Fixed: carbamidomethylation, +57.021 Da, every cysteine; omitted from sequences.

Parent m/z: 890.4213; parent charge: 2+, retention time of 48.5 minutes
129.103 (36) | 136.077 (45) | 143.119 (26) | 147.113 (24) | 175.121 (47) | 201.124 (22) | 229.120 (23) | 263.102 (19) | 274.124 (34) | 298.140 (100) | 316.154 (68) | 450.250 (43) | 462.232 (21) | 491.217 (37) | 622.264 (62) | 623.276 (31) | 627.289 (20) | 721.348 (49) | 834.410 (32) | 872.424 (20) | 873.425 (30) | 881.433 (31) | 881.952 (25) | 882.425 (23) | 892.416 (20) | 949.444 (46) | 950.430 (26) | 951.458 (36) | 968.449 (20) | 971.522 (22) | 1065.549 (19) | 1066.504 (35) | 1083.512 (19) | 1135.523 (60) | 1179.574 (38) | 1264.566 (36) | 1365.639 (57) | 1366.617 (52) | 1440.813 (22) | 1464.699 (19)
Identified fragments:
  147.113 y1
  462.232 y4
  622.264 y5
  834.410 y7
  949.444 y8
  1135.523 y9
  1264.566 y10
  316.154 b3
  129.103 y1-H2O
  298.140 b3-H2O
Ranking: {"DSIVTEWDLVCNSNK": "99%"}
Formula: C75H118N20O28S | Calculated mass: 1778.8145 Da | Precursor mass error: +7.6 ppm | Matched intensity: 35% | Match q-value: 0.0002 | Precursor neutral mass: 1778.828 Da | Stretches of unproven order: D1-I3, V4-T5, L9-V10, N12-N14

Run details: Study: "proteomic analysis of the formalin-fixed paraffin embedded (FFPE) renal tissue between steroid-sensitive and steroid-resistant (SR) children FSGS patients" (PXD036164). Sample source (organism): Homo sapiens. Conditions of this sample: material: kidney biopsy, formalin-fixed paraffin-embedded; clinical group: focal segmental glomerulosclerosis (children). Peptides were produced with trypsin as the protease. How were the spectra acquired? On Q Exactive HF, using HCD.